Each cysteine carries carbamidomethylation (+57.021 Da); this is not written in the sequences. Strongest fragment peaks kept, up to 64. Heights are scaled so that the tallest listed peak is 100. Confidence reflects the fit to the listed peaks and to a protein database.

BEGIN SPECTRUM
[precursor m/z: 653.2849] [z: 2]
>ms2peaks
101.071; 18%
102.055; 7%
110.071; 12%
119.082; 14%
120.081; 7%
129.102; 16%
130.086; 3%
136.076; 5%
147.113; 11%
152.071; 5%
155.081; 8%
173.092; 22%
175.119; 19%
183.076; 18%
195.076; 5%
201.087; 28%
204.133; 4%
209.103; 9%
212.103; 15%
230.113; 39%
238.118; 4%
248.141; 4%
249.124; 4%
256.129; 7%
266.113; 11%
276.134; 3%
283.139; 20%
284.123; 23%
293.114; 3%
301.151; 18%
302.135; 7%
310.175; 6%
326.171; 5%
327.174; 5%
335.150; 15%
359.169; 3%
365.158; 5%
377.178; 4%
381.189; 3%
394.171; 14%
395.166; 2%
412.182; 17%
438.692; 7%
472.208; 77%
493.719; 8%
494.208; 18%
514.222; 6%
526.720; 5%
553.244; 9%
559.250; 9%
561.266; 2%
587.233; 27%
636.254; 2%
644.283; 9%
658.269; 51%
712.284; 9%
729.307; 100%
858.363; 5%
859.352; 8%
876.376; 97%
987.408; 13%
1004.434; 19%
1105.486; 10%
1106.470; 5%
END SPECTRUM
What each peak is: 729.307 y_6 | 876.376 y_7 | 472.208 y_3 | 658.269 y_5 | 230.113 internal-TQ | 201.087 b_2 | 587.233 y_4 | 284.123 b_3-H2O | 173.092 a_2 | 283.139 internal-ATQ-H2O | 175.119 y_1 | 1004.434 y_8 | 183.076 b_2-H2O | 494.208 y_8-NH3(2+) | 301.151 internal-ATQ | 101.071 immonium Q | 412.182 b_4-H2O | 335.150 y_2 | 212.103 internal-TQ-H2O | 987.408 y_8-NH3 | 110.071 immonium H | 1105.486 y_9 | 559.250 b_5-H2O | 644.283 precursor-H2O(2+) | 553.244 y_9(2+) | 712.284 y_6-NH3 | 493.719 y_8-H2O(2+) | 859.352 y_7-NH3 | 120.081 immonium F | 438.692 y_7(2+) | 102.055 a_1 | 302.135 b_3 | 365.158 y_6(2+) | 858.363 y_7-H2O | 377.178 internal-TQF | 248.141 internal-QF-CO | 359.169 internal-TQF-H2O | 276.134 internal-QF | 395.166 internal-AADH
Interpretation: EATQFAADHCR
How sure: 99%
Modifications: only the fixed ones | Elemental formula: C53H80N18O19S | Matched intensity: 83% | Bonds covered: 9 of 10 | Neutral mass: 1304.555 Da | Order not shown by the fragments: E1-A2

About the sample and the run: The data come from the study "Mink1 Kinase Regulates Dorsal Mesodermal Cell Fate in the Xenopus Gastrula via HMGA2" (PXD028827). The sample was sourced from Xenopus tropicalis. Experimental condition: material: whole embryo lysate, soluble fraction; genotype: wild type; treatment: uninjected control; time: stage 10. The instrument was LTQ Orbitrap Elite.